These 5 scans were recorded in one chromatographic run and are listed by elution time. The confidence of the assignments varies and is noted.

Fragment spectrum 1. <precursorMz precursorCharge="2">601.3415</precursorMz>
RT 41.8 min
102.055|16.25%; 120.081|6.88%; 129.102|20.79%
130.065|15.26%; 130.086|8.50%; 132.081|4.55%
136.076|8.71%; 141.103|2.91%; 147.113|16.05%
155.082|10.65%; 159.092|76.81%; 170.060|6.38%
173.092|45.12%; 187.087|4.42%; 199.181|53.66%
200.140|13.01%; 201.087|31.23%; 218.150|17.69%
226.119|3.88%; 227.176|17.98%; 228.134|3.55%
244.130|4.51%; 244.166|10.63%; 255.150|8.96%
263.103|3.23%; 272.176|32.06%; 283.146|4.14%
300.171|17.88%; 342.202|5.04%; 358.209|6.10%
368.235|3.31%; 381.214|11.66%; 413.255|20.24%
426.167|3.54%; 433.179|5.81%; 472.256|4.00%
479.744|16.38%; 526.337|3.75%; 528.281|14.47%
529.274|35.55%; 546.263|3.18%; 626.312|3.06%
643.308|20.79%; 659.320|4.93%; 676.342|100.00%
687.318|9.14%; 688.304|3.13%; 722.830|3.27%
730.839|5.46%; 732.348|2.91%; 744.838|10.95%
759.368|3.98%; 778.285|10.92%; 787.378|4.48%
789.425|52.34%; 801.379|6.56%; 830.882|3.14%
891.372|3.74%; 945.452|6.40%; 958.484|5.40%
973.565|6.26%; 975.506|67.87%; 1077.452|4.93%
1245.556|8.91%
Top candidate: LIWLFGNNPK, 99%
Assigned peaks:
102.055|16.25% "none"; 120.081|6.88% "immonium F"; 129.102|20.79% "y1-H2O"
130.065|15.26% "none"; 130.086|8.50% "y1-NH3"; 132.081|4.55% "none"
136.076|8.71% "none"; 141.103|2.91% "none"; 147.113|16.05% "y1"
155.082|10.65% "none"; 159.092|76.81% "immonium W"; 170.060|6.38% "none"
173.092|45.12% "none"; 187.087|4.42% "none"; 199.181|53.66% "a2"
200.140|13.01% "none"; 201.087|31.23% "none"; 218.150|17.69% "none"
226.119|3.88% "none"; 227.176|17.98% "b2"; 228.134|3.55% "none"
244.130|4.51% "none"; 244.166|10.63% "y2"; 255.150|8.96% "none"
263.103|3.23% "none"; 272.176|32.06% "IW-CO internal"; 283.146|4.14% "none"
300.171|17.88% "IW internal"; 342.202|5.04% "none"; 358.209|6.10% "y3"
368.235|3.31% "none"; 381.214|11.66% "none"; 413.255|20.24% "b3"
426.167|3.54% "none"; 433.179|5.81% "none"; 472.256|4.00% "y4"
479.744|16.38% "y8-NH3(2+)"; 526.337|3.75% "b4"; 528.281|14.47% "none"
529.274|35.55% "y5"; 546.263|3.18% "none"; 626.312|3.06% "none"
643.308|20.79% "none"; 659.320|4.93% "y6-NH3"; 676.342|100.00% "y6"
687.318|9.14% "none"; 688.304|3.13% "none"; 722.830|3.27% "none"
730.839|5.46% "none"; 732.348|2.91% "none"; 744.838|10.95% "none"
759.368|3.98% "none"; 778.285|10.92% "none"; 787.378|4.48% "none"
789.425|52.34% "y7"; 801.379|6.56% "none"; 830.882|3.14% "none"
891.372|3.74% "none"; 945.452|6.40% "none"; 958.484|5.40% "y8-NH3"
973.565|6.26% "none"; 975.506|67.87% "y8"; 1077.452|4.93% "none"
1245.556|8.91% "none"

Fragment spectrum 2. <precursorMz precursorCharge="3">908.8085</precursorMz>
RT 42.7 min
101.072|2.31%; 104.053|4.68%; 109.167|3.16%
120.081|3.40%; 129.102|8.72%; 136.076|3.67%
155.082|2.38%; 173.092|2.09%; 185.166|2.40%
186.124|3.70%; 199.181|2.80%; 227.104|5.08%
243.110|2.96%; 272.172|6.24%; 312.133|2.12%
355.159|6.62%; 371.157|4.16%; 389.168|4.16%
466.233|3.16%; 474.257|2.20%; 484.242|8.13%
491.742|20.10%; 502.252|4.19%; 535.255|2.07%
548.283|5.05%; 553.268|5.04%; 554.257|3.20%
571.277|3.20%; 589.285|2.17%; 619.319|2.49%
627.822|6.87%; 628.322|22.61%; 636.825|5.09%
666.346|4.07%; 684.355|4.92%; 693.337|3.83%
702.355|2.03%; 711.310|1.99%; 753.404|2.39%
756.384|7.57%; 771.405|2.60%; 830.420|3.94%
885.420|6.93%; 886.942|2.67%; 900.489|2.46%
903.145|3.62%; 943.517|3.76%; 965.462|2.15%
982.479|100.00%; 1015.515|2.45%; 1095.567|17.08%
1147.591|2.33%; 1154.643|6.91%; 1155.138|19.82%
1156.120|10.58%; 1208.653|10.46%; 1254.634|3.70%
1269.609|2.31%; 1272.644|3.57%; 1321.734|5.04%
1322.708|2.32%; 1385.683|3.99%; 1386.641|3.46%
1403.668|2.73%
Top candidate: ATESISLQINQSMILLPEQPMQPR, 99%
Assigned peaks:
101.072|2.31% "immonium Q"; 104.053|4.68% "immonium M"; 109.167|3.16% "none"
120.081|3.40% "none"; 129.102|8.72% "none"; 136.076|3.67% "none"
155.082|2.38% "b2-H2O"; 173.092|2.09% "b2"; 185.166|2.40% "none"
186.124|3.70% "none"; 199.181|2.80% "none"; 227.104|5.08% "PE internal"
243.110|2.96% "NQ internal"; 272.172|6.24% "y2"; 312.133|2.12% "none"
355.159|6.62% "PEQ internal"; 371.157|4.16% "b4-H2O"; 389.168|4.16% "b4"
466.233|3.16% "none"; 474.257|2.20% "a5"; 484.242|8.13% "b5-H2O"
491.742|20.10% "y8(2+)"; 502.252|4.19% "b5"; 535.255|2.07% "none"
548.283|5.05% "y9(2+)"; 553.268|5.04% "none"; 554.257|3.20% "none"
571.277|3.20% "b6-H2O"; 589.285|2.17% "b6"; 619.319|2.49% "none"
627.822|6.87% "none"; 628.322|22.61% "y5"; 636.825|5.09% "none"
666.346|4.07% "none"; 684.355|4.92% "b7-H2O"; 693.337|3.83% "none"
702.355|2.03% "none"; 711.310|1.99% "PEQPMQ internal"; 753.404|2.39% "none"
756.384|7.57% "y6"; 771.405|2.60% "none"; 830.420|3.94% "b8"
885.420|6.93% "y7"; 886.942|2.67% "none"; 900.489|2.46% "none"
903.145|3.62% "prec-NH3(3+)"; 943.517|3.76% "b9"; 965.462|2.15% "y8-NH3"
982.479|100.00% "y8"; 1015.515|2.45% "none"; 1095.567|17.08% "y9"
1147.591|2.33% "none"; 1154.643|6.91% "none"; 1155.138|19.82% "none"
1156.120|10.58% "none"; 1208.653|10.46% "y10"; 1254.634|3.70% "b12-H2O"
1269.609|2.31% "none"; 1272.644|3.57% "b12"; 1321.734|5.04% "y11"
1322.708|2.32% "none"; 1385.683|3.99% "b13-H2O"; 1386.641|3.46% "b13-NH3"
1403.668|2.73% "b13"

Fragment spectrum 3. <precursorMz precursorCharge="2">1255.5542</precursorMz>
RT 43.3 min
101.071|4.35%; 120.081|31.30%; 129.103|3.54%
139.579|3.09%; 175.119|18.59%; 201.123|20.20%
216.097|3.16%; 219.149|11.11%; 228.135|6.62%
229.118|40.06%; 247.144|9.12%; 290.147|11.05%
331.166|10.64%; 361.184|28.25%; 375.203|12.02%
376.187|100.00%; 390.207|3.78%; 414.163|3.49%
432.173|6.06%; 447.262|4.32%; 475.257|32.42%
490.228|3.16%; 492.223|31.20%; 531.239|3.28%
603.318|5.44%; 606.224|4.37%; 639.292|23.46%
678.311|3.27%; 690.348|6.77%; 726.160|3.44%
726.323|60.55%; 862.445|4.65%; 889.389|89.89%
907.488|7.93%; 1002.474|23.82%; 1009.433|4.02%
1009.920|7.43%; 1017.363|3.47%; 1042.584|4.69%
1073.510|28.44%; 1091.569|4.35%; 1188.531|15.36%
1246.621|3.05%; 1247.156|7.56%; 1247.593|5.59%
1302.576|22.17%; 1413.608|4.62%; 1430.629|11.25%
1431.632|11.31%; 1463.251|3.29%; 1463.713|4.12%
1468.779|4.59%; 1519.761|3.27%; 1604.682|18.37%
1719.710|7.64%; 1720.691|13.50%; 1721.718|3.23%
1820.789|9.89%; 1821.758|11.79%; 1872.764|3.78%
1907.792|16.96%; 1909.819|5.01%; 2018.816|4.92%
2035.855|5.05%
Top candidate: DIFVQSTDC[+71.0371]QNDAIYSFMADR, 90%
Assigned peaks:
101.071|4.35% "immonium Q"; 120.081|31.30% "immonium F"; 129.103|3.54% "none"
139.579|3.09% "none"; 175.119|18.59% "y1"; 201.123|20.20% "a2"
216.097|3.16% "QS internal"; 219.149|11.11% "FV-CO internal"; 228.135|6.62% "VQ internal"
229.118|40.06% "b2"; 247.144|9.12% "FV internal"; 290.147|11.05% "y2"
331.166|10.64% "none"; 361.184|28.25% "y3"; 375.203|12.02% "FVQ internal"
376.187|100.00% "b3"; 390.207|3.78% "none"; 414.163|3.49% "none"
432.173|6.06% "QSTD internal"; 447.262|4.32% "a4"; 475.257|32.42% "b4"
490.228|3.16% "none"; 492.223|31.20% "y4"; 531.239|3.28% "none"
603.318|5.44% "b5"; 606.224|4.37% "none"; 639.292|23.46% "y5"
678.311|3.27% "none"; 690.348|6.77% "b6"; 726.160|3.44% "none"
726.323|60.55% "y6"; 862.445|4.65% "none"; 889.389|89.89% "y7"
907.488|7.93% "none"; 1002.474|23.82% "y8"; 1009.433|4.02% "y17-H2O(2+)"
1009.920|7.43% "y17-NH3(2+)"; 1017.363|3.47% "none"; 1042.584|4.69% "none"
1073.510|28.44% "y9"; 1091.569|4.35% "none"; 1188.531|15.36% "y10"
1246.621|3.05% "none"; 1247.156|7.56% "none"; 1247.593|5.59% "none"
1302.576|22.17% "y11"; 1413.608|4.62% "y12-NH3"; 1430.629|11.25% "y12"
1431.632|11.31% "y12 isotope"; 1463.251|3.29% "none"; 1463.713|4.12% "none"
1468.779|4.59% "none"; 1519.761|3.27% "none"; 1604.682|18.37% "y13"
1719.710|7.64% "y14"; 1720.691|13.50% "none"; 1721.718|3.23% "none"
1820.789|9.89% "none"; 1821.758|11.79% "none"; 1872.764|3.78% "none"
1907.792|16.96% "y16"; 1909.819|5.01% "none"; 2018.816|4.92% "y17-NH3"
2035.855|5.05% "y17"

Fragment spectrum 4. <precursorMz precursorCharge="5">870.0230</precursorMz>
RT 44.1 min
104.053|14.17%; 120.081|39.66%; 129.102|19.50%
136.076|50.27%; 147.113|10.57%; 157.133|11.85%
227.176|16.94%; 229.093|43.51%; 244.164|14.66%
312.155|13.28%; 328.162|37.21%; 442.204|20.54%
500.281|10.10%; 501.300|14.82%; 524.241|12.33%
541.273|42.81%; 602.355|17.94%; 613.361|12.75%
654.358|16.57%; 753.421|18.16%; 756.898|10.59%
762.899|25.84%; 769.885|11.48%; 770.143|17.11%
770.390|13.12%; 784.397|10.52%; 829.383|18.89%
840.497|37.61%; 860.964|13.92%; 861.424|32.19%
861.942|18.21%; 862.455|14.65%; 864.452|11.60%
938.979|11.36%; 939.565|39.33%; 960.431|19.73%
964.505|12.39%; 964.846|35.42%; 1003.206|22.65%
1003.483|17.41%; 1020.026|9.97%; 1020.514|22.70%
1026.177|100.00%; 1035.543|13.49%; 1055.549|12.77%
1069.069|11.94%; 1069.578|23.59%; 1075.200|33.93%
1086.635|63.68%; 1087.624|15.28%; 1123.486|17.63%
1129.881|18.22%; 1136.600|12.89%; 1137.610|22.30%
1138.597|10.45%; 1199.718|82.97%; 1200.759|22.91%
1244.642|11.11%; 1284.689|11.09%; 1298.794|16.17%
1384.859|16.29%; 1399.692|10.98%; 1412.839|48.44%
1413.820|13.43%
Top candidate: WKDVADNMYFPFSEEHNVFLQQDGFLDKELTPASSLK, 90%
Assigned peaks:
104.053|14.17% "immonium M"; 120.081|39.66% "immonium F"; 129.102|19.50% "y1-H2O"
136.076|50.27% "immonium Y"; 147.113|10.57% "y1"; 157.133|11.85% "none"
227.176|16.94% "none"; 229.093|43.51% "none"; 244.164|14.66% "none"
312.155|13.28% "none"; 328.162|37.21% "none"; 442.204|20.54% "none"
500.281|10.10% "none"; 501.300|14.82% "none"; 524.241|12.33% "none"
541.273|42.81% "none"; 602.355|17.94% "y6"; 613.361|12.75% "none"
654.358|16.57% "none"; 753.421|18.16% "y14(2+)"; 756.898|10.59% "none"
762.899|25.84% "none"; 769.885|11.48% "none"; 770.143|17.11% "none"
770.390|13.12% "none"; 784.397|10.52% "none"; 829.383|18.89% "b7"
840.497|37.61% "none"; 860.964|13.92% "none"; 861.424|32.19% "none"
861.942|18.21% "none"; 862.455|14.65% "none"; 864.452|11.60% "none"
938.979|11.36% "y17(2+)"; 939.565|39.33% "none"; 960.431|19.73% "b8"
964.505|12.39% "none"; 964.846|35.42% "none"; 1003.206|22.65% "none"
1003.483|17.41% "none"; 1020.026|9.97% "none"; 1020.514|22.70% "none"
1026.177|100.00% "y27(3+)"; 1035.543|13.49% "none"; 1055.549|12.77% "none"
1069.069|11.94% "y19(2+)"; 1069.578|23.59% "y19(2+) isotope"; 1075.200|33.93% "y28(3+)"
1086.635|63.68% "none"; 1087.624|15.28% "none"; 1123.486|17.63% "b9"
1129.881|18.22% "none"; 1136.600|12.89% "none"; 1137.610|22.30% "none"
1138.597|10.45% "none"; 1199.718|82.97% "none"; 1200.759|22.91% "none"
1244.642|11.11% "none"; 1284.689|11.09% "y12-NH3"; 1298.794|16.17% "none"
1384.859|16.29% "none"; 1399.692|10.98% "none"; 1412.839|48.44% "none"
1413.820|13.43% "none"
Likely interfering peptide: NNVNVLFVNLLQQPK [z=2] - b2 229.093, y2 244.164, b3 328.162, b4 442.204, y4 500.281, b5 541.273, b6 654.358, y7 840.497, y8 939.565, y9 1086.635, y10 1199.718

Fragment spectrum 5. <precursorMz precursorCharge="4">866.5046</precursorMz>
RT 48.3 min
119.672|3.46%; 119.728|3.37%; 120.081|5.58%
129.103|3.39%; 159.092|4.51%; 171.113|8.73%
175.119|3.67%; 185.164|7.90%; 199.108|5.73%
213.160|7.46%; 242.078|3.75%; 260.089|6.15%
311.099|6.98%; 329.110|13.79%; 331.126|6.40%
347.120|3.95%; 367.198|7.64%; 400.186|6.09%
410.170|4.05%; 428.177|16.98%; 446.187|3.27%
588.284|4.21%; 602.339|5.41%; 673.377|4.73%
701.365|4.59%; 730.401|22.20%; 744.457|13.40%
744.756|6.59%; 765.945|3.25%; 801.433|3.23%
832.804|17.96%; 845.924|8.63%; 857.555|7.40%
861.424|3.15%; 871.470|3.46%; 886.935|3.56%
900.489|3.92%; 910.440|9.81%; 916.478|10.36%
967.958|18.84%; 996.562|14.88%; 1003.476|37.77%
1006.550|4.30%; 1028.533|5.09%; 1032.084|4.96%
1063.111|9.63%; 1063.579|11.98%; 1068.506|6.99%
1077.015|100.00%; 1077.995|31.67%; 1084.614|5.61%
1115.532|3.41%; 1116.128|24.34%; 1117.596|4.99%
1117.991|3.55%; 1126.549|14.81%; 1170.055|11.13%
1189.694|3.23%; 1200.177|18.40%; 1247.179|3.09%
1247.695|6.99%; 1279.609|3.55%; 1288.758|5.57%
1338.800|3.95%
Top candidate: IVLFDLVHVNQALINHNALPVDGIIGADILKK, 60%
Assigned peaks:
119.672|3.46% "none"; 119.728|3.37% "none"; 120.081|5.58% "immonium F"
129.103|3.39% "y1-H2O"; 159.092|4.51% "none"; 171.113|8.73% "none"
175.119|3.67% "none"; 185.164|7.90% "a2"; 199.108|5.73% "none"
213.160|7.46% "b2"; 242.078|3.75% "none"; 260.089|6.15% "none"
311.099|6.98% "none"; 329.110|13.79% "none"; 331.126|6.40% "none"
347.120|3.95% "none"; 367.198|7.64% "none"; 400.186|6.09% "none"
410.170|4.05% "none"; 428.177|16.98% "none"; 446.187|3.27% "none"
588.284|4.21% "none"; 602.339|5.41% "none"; 673.377|4.73% "none"
701.365|4.59% "none"; 730.401|22.20% "none"; 744.457|13.40% "y7"
744.756|6.59% "none"; 765.945|3.25% "none"; 801.433|3.23% "none"
832.804|17.96% "none"; 845.924|8.63% "none"; 857.555|7.40% "y8"
861.424|3.15% "none"; 871.470|3.46% "none"; 886.935|3.56% "none"
900.489|3.92% "none"; 910.440|9.81% "none"; 916.478|10.36% "none"
967.958|18.84% "none"; 996.562|14.88% "none"; 1003.476|37.77% "none"
1006.550|4.30% "b18(2+)"; 1028.533|5.09% "none"; 1032.084|4.96% "none"
1063.111|9.63% "b19(2+)"; 1063.579|11.98% "b30(3+)"; 1068.506|6.99% "none"
1077.015|100.00% "none"; 1077.995|31.67% "none"; 1084.614|5.61% "y21-NH3(2+)"
1115.532|3.41% "none"; 1116.128|24.34% "none"; 1117.596|4.99% "none"
1117.991|3.55% "none"; 1126.549|14.81% "none"; 1170.055|11.13% "none"
1189.694|3.23% "none"; 1200.177|18.40% "none"; 1247.179|3.09% "b23(2+)"
1247.695|6.99% "none"; 1279.609|3.55% "none"; 1288.758|5.57% "none"
1338.800|3.95% "y13"
Likely interfering peptide: DGSSVFADENRWGNFWGAGLAWR [z=3] - y1 175.119, b3 260.089, b4 347.120, b5 446.187, y5 602.339, y6 673.377, y7 730.401, y8 916.478

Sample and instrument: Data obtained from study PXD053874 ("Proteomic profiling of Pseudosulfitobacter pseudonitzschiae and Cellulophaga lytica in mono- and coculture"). Species in the dataset: Cellulophaga lytica and Pseudosulfitobacter pseudonitzschiae. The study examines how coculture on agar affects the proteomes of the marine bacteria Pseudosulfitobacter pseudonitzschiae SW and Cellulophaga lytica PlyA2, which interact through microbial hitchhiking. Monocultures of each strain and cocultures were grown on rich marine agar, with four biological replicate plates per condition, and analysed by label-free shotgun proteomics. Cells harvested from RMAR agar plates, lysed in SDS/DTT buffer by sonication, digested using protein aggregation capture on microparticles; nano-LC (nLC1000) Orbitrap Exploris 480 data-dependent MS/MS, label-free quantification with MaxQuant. Sample details: material: cells from agar colonies; medium: RMAR agar (1.2% agar). Enzyme used for proteolysis: trypsin. Note that the data were acquired on Orbitrap Exploris 480 with HCD fragmentation.